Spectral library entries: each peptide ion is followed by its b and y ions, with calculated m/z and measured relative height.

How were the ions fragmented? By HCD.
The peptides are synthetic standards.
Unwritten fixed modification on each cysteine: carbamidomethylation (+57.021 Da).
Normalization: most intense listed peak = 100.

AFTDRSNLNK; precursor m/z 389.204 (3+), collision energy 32
[147.1128]=59 = y1
[219.1128]=22 = b2
[261.1557]=46 = y2
[366.2116]=17 = y6²⁺
[374.2398]=5 = y3
[423.7250]=13 = y7²⁺
[474.2489]=100 = y8²⁺
[488.2827]=4 = y4
[547.7831]=21 = y9²⁺
[731.4158]=4 = y6
[846.4428]=4 = y7
[947.4905]=4 = y8

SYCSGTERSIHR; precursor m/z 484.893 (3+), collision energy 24
[175.1190]=1 = y1
[251.1026]=7 = b2
[312.1779]=1 = y2
[334.7012]=1 = y5²⁺
[399.2225]=1 = y6²⁺
[411.1333]=2 = b3
[449.7463]=1 = y7²⁺
[478.2570]=5 = y8²⁺
[512.2939]=1 = y4
[521.7731]=25 = y9²⁺
[601.7884]=100 = y10²⁺
[683.3201]=3 = y11²⁺

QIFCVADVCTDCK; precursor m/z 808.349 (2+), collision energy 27
[147.1128]=4 = y1
[242.1499]=37 = b2
[307.1435]=29 = y2
[422.1704]=8 = y3
[449.1757]=1 = y7²⁺
[523.2181]=13 = y4
[534.2285]=1 = y9²⁺
[549.2490]=6 = b4
[614.2438]=7 = y10²⁺
[648.3174]=4 = b5
[683.2487]=38 = y5
[687.7780]=8 = y11²⁺
[719.3545]=2 = b6
[782.3171]=28 = y6
[834.3815]=2 = b7
[897.3441]=41 = y7
[933.4499]=1 = b8
[968.3812]=100 = y8
[1067.4496]=48 = y9
[1227.4802]=37 = y10
[1309.5552]=1 = b11
[1374.5487]=73 = y11
[1487.6327]=3 = y12

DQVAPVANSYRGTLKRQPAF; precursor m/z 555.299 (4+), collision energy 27
[166.0863]=13 = y1
[244.0928]=41 = b2
[343.1612]=12 = b3
[414.1983]=3 = b4
[569.9811]=3 = y15³⁺
[602.3321]=100 = y16³⁺
[626.0111]=56 = y17³⁺
[659.0339]=16 = y18³⁺
[712.3939]=2 = y12²⁺
[769.4153]=4 = y13²⁺
[804.9339]=12 = y14²⁺
[854.4681]=6 = y15²⁺
[902.9945]=9 = y16²⁺

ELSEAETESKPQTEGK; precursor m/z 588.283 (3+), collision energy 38
[147.1128]=20 = y1
[204.1343]=33 = y2
[243.1339]=8 = b2
[330.1660]=3 = b3
[330.1716]=3 = y6²⁺
[333.1768]=8 = y3
[394.2191]=3 = y7²⁺
[434.2245]=20 = y4
[437.7351]=5 = y8²⁺
[502.2564]=4 = y9²⁺
[552.7802]=27 = y10²⁺
[562.2831]=5 = y5
[617.3015]=13 = y11²⁺
[652.8201]=18 = y12²⁺
[659.3359]=100 = y6
[717.3414]=4 = y13²⁺
[760.8574]=11 = y14²⁺
[787.4308]=13 = y7
[874.4629]=27 = y8
[1003.5055]=11 = y9
[1104.5531]=19 = y10

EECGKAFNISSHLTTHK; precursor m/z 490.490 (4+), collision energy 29
[147.1128]=43 = y1
[368.7086]=12 = y6²⁺
[412.2247]=23 = y7²⁺
[455.7407]=91 = y8²⁺
[486.2671]=27 = y4
[495.2720]=11 = y13³⁺
[512.2827]=74 = y9²⁺
[514.2792]=97 = y14³⁺
[567.6227]=100 = y15³⁺
[569.3042]=57 = y10²⁺
[599.3511]=18 = y5
[610.6370]=6 = y16³⁺
[642.8384]=34 = y11²⁺
[678.3569]=53 = y12²⁺
[736.4100]=8 = y6
[823.4421]=10 = y7
[910.4741]=15 = y8